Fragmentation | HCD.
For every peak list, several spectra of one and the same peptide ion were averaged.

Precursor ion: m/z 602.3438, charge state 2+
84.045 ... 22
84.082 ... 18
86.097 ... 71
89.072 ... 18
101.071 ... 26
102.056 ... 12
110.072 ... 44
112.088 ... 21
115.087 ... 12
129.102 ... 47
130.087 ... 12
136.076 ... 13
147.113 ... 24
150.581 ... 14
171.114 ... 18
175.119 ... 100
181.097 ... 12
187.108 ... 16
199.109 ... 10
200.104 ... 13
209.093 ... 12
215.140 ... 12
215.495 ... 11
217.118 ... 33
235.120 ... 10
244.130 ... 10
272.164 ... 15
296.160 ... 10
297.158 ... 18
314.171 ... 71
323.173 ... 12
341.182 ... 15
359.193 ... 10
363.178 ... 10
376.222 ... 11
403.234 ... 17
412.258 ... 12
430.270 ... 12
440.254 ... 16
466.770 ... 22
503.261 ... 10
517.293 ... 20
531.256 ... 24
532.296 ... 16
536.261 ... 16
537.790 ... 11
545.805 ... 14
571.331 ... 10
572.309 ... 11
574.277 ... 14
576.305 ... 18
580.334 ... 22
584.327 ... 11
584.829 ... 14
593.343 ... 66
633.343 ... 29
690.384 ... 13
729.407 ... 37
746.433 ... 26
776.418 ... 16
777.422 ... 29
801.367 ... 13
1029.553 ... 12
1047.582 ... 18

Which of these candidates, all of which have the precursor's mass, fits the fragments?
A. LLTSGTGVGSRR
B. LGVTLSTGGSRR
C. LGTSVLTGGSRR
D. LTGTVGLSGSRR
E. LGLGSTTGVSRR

C, peptide LGTSVLTGGSRR. Matched b and y ions by option: 4 for A, 9 for B, 12 for C, 7 for D and 6 for E.

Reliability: 99%
Interpreted peaks: 175.12 (y1), 532.30 (y5), 633.34 (y6), 746.43 (y7), 466.77 (y9^2), 517.29 (y10^2), 545.81 (y11^2), 171.11 (b2), 272.16 (b3), 359.19 (b4), 729.41 (b8), 1029.55 (b11), 341.18 (b4-H2O), 440.25 (b5-H2O), 593.34 (p-H2O^2), 86.10 (imm. L/I), 112.09 (imm. R-NH3)